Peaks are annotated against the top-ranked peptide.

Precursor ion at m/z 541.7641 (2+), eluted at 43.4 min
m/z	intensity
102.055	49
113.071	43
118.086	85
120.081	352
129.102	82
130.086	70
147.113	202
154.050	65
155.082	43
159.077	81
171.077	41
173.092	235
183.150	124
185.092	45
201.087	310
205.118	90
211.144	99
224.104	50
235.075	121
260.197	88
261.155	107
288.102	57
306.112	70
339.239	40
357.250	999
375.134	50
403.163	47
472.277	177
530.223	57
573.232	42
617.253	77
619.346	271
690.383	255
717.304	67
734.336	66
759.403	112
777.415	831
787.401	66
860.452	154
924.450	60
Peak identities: 147.11 [y1 +K], 260.20 [y2 +L], 357.25 [y3 +P], 472.28 [y4 +D], 619.35 [y5 +F], 690.38 [y6 +A], 777.42 [y7 +S], 924.45 [y8 +M(+15.99)], 159.08 [b2 +AS], 306.11 [b3 +M(+15.99)], 129.10 [y1-18], 130.09 [y1-17], 339.24 [y3-18], 759.40 [y7-18], 860.45 [y8-64], 288.10 [b3-18], 375.13 [b4-18], 183.15 [internal-PL-28], 211.14 [internal-PL], 235.08 [internal-SM(+15.99)], 120.08 [Imm-F]
Sequences that fit:
1) ASM(+15.99)SAFDPLK (99%)
Mods: oxidation on M3; Mass error: +2.1 ppm; Intensity explained: 73%; Bonds covered: 8 of 9; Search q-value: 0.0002; Neutral mass: 1081.514 Da

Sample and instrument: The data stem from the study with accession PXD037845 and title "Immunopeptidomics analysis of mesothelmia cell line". Species sampled: Homo sapiens. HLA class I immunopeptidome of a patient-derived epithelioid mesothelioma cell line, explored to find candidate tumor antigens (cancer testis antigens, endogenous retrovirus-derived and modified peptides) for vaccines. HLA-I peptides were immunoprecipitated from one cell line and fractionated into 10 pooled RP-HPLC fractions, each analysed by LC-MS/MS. No digest: the peptides were measured without adding a protease. MS/MS acquired on Orbitrap Fusion.